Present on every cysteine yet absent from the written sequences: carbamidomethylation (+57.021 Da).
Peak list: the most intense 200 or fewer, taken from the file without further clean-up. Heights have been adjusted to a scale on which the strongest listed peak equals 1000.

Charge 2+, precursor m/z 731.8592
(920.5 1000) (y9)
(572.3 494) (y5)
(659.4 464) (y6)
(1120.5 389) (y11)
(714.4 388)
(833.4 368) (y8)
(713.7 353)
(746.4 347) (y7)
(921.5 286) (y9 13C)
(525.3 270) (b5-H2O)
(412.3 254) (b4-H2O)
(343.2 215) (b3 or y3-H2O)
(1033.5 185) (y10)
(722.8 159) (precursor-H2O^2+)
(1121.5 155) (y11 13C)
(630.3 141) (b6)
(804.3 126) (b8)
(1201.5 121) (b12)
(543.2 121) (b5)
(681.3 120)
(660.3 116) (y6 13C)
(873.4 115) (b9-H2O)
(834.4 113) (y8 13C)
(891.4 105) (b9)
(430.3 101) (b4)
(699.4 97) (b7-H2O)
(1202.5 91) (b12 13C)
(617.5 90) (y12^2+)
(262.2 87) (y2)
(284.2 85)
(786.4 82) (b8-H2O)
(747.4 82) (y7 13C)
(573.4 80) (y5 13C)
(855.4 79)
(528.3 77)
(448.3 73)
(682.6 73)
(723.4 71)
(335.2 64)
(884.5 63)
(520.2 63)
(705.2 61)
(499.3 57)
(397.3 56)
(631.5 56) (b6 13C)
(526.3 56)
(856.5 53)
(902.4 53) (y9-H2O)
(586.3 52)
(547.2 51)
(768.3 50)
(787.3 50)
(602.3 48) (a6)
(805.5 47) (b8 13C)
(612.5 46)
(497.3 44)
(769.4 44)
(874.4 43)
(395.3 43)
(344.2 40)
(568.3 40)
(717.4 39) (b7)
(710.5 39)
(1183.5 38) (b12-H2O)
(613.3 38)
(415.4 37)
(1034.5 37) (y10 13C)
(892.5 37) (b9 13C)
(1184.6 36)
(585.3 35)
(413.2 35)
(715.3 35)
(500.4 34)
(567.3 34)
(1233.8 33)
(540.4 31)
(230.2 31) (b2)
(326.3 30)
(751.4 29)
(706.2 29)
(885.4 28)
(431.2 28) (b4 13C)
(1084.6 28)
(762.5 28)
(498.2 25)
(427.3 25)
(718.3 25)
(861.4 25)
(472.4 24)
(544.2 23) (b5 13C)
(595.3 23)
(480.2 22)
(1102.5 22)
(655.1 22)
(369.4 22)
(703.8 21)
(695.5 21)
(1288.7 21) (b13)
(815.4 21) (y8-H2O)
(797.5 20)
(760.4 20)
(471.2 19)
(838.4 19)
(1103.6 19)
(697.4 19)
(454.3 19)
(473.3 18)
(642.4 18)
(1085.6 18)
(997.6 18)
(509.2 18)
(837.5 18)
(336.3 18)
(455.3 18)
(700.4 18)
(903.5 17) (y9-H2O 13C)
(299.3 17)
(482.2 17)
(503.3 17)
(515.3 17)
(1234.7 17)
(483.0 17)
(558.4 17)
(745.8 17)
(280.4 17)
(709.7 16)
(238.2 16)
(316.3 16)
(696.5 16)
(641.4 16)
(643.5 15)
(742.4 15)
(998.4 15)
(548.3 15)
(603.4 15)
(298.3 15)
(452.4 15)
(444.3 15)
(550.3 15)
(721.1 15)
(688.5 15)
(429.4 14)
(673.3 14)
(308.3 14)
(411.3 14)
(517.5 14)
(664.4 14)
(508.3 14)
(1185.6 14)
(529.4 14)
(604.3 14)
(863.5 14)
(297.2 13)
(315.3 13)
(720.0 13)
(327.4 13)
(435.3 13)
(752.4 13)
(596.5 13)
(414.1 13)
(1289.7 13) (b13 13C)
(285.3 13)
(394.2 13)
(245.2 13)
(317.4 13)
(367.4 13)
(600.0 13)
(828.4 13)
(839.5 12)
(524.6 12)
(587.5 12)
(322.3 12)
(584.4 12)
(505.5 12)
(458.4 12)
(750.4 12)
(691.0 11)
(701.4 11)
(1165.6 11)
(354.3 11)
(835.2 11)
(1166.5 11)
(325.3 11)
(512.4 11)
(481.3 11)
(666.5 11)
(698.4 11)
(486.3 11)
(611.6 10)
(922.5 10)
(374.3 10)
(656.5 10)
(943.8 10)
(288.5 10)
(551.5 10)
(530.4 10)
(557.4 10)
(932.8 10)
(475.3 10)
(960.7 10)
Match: NDISISSSSPNVSR (99%)
Modifications: none
Calculated mass: 1461.7059 Da
Precursor error: -1.4 ppm
Bond coverage: 10 of 13
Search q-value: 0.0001
Taxon: Magallana gigas
Measured neutral mass: 1461.704 Da

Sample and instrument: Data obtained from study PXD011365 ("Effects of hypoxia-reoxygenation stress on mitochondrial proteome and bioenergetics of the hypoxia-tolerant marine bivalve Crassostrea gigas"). Sample organism: Magallana gigas. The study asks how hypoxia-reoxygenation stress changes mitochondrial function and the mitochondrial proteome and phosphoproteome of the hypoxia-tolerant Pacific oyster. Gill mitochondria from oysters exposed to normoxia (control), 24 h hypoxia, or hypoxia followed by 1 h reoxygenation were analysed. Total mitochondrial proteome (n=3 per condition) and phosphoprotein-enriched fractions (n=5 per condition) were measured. The peptides result from digestion with trypsin. MS2 resolution: low (0.5 m/z tolerance).